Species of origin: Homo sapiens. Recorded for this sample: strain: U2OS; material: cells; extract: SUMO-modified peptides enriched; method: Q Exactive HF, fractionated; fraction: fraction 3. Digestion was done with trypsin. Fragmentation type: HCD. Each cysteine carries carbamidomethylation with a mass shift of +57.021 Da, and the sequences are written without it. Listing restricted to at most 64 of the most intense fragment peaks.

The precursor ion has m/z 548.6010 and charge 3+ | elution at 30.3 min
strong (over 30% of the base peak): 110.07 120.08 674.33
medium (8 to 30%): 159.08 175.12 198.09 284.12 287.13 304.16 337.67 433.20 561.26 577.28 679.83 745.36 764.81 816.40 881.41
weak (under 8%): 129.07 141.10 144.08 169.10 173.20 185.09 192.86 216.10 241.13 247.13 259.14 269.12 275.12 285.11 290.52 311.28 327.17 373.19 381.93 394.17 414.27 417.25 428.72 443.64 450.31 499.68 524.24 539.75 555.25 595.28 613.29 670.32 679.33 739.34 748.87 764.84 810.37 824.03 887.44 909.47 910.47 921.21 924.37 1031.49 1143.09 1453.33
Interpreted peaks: 129.07 = int GA | 141.10 = int AP-CO | 159.08 = b2 | 169.10 = int AP | 175.12 = y1 | 185.09 = int PS | 198.09 = b3-H2O | 216.10 = b3 | 259.14 = a4 | 269.12 = b4-H2O | 287.13 = b4 | 304.16 = y2 | 327.17 = int TGAP | 337.67 = y5++ | 373.19 = y6++ | 417.25 = y3 | 524.24 = b7-H2O | 577.28 = y4 | 595.28 = b8-H2O | 613.29 = b8 | 674.33 = y5 | 679.33 = y14++ | 739.34 = b10-H2O | 745.36 = y6 | 810.37 = b11-H2O | 816.40 = y7 | 881.41 = b12-H2O | 887.44 = y8 | 1031.49 = y10
Candidate: GTGAPSAAGSAAAPCLER
P(correct): 0.99
Monoisotopic mass: 1642.7733 Da; Explained intensity: 58%; Protein match: Class E basic helix-loop-helix protein 41 (BHLHE41, Q9C0J9); Residues: 189-206; Taxon: Homo sapiens; Measured neutral mass: 1642.781 Da